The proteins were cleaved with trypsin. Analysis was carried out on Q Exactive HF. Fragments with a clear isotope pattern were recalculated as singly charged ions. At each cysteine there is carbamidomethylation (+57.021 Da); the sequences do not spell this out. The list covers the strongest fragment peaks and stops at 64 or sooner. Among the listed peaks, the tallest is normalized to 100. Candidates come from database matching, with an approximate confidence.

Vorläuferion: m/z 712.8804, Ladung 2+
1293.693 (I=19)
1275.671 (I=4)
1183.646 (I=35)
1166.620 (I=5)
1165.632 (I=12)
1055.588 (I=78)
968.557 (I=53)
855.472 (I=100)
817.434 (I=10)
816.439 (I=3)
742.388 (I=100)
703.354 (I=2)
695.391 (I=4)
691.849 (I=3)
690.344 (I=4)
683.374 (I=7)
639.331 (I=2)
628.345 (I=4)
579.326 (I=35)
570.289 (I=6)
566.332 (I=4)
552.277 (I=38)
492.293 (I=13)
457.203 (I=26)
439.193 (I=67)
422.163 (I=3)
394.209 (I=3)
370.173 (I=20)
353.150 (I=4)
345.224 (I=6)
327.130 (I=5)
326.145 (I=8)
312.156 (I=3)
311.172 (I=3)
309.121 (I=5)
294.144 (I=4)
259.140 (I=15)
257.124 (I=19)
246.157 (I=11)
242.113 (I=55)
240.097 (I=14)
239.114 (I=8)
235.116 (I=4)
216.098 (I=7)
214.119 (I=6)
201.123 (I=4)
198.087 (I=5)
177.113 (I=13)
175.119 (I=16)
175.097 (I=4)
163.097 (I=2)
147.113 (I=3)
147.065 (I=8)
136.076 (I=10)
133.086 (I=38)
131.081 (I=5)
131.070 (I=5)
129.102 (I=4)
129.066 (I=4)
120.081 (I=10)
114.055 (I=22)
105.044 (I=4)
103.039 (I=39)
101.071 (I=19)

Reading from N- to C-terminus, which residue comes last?
It is arginine (R).

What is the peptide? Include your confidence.
1. [Acetyl]-AQQSLIYSFVAR (prob. 0.99)

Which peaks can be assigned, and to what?
101.07 → imm. Q
114.06 → b1
120.08 → imm. F
136.08 → imm. Y
175.12 → y1
198.09 → int QS-H2O
201.12 → int SL
214.12 → a2
216.10 → int QS
242.11 → b2
246.16 → y2
257.12 → int QQ
345.22 → y3
353.15 → b3-NH3
370.17 → b3
439.19 → b4-H2O
457.20 → b4
492.29 → y4
552.28 → b5-H2O
570.29 → b5
579.33 → y5
683.37 → b6
742.39 → y6
855.47 → y7
968.56 → y8
1055.59 → y9
1165.63 → y10-H2O
1166.62 → y10-NH3
1183.65 → y10
1293.69 → y11-H2O

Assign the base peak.
You are looking at y7 at m/z 855.472, which corresponds to the last 7 residues (IYSFVAR), charge 1+.

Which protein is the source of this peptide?
Vesicle-associated membrane protein 721 (VAMP721, Q9ZTW3), residues 2 to 13; number of other genes with the same peptide: 4.

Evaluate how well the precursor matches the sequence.
Calculation gives m/z 712.8803, hence an error of +0.2 ppm.

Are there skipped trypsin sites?
Missed sites: 0.